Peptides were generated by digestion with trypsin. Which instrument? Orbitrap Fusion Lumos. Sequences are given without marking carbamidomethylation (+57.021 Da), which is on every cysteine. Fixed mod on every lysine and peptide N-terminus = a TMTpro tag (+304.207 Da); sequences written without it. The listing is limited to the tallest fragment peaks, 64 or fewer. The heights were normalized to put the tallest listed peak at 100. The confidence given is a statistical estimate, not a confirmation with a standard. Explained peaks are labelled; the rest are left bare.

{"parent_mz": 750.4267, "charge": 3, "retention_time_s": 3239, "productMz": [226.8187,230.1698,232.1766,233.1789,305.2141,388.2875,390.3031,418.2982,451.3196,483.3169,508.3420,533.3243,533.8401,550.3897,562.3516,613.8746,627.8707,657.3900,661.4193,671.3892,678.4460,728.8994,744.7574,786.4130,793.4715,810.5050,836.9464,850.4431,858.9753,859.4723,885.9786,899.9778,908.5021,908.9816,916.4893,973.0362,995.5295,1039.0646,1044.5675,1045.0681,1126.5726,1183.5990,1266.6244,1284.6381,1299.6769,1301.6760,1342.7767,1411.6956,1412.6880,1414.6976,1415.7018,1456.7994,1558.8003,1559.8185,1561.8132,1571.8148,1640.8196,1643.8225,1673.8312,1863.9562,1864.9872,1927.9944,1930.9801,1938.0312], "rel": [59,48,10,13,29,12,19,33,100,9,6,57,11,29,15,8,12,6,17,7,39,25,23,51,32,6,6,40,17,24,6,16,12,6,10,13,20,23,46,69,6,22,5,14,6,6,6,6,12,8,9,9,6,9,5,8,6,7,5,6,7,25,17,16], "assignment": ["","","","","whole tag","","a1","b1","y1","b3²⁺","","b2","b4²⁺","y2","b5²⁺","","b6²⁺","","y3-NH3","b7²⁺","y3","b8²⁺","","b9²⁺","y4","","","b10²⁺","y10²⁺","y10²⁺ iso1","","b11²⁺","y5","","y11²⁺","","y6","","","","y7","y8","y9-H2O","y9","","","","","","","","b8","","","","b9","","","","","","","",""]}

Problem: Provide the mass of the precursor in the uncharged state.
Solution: Subtract 1.00728 from the m/z and multiply the result by 3: 2248.258 Da.

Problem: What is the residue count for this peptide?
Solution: 12 amino acid residues.

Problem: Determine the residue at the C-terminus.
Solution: The residue is lysine (K).

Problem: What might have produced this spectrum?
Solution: {"IDKTGMSDDQVK": "99%"}

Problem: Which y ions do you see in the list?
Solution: y1, y2, y3, y4, y5, y6, y7, y8, y9, y10 and y11.

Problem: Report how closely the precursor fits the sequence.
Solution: Using the theoretical m/z of 750.4258, one obtains an error of +1.2 ppm.